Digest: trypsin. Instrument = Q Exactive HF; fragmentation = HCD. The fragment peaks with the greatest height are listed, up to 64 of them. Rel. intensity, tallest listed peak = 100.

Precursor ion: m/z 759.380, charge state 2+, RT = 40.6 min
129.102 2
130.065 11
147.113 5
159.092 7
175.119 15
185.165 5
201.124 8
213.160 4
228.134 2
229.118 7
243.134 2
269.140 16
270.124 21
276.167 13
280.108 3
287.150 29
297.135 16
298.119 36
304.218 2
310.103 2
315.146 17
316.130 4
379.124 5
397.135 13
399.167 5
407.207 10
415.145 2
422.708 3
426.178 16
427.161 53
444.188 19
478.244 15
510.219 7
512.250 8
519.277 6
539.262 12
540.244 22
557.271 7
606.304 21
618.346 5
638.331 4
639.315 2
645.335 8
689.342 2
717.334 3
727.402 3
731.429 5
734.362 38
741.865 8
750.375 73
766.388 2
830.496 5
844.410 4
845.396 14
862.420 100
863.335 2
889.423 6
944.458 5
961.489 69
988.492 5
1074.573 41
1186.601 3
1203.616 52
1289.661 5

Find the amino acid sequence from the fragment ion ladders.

At charge 2+, a precursor m/z of 759.380 gives a neutral mass of 1516.745 Da.

Start at 19.018 (water plus a proton) and follow the y series from the C-terminus:
y1 175.119: +156.101 = R
y2 276.167: +101.048 = T
y3 407.207: +131.040 = M
y4 478.244: +71.037 = A
y5 606.304: +128.060 = Q
y6 734.362: +128.058 = Q
y7 862.420: +128.058 = Q
y8 961.489: +99.069 = V
y9 1074.573: +113.084 = L/I
y10 1203.616: +129.043 = E
Spacing between the final y ion and MH+: 314.14 = a gap that could be Q + W

b ladder from the N-terminus, baseline proton = 1.007:
b2 315.146: +314.139 = a gap that could be Q + W
b3 444.188: +129.042 = E
b4 557.271: +113.083 = L/I

Combined: <314.139>ELVQQQAMTR. These steps give only the mass of each gap. L = Leu or Ile.

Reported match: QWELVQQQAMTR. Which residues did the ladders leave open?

Gap 314.139 -> QW (314.138)
Calculated mass 1516.746 Da; observed 1516.745 Da.

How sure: near certain, 99%
Peak assignments:
mz,ion
175.119,y1
276.167,y2
407.207,y3
478.244,y4
606.304,y5
734.362,y6
862.420,y7
961.489,y8
1074.573,y9
1203.616,y10
315.146,b2
444.188,b3
557.271,b4
717.334,y6-NH3
844.410,y7-H2O
845.396,y7-NH3
422.708,y7-H2O++
944.458,y8-NH3
297.135,b2-H2O
298.119,b2-NH3
426.178,b3-H2O
427.161,b3-NH3
539.262,b4-H2O
540.244,b4-NH3
638.331,b5-H2O
639.315,b5-NH3
766.388,b6-H2O
287.150,a2
750.375,prec-H2O++
185.165,int(LV-CO)
213.160,int(LV)
228.134,int(VQ)
243.134,int(EL)
316.130,int(WE)
159.092,imm. W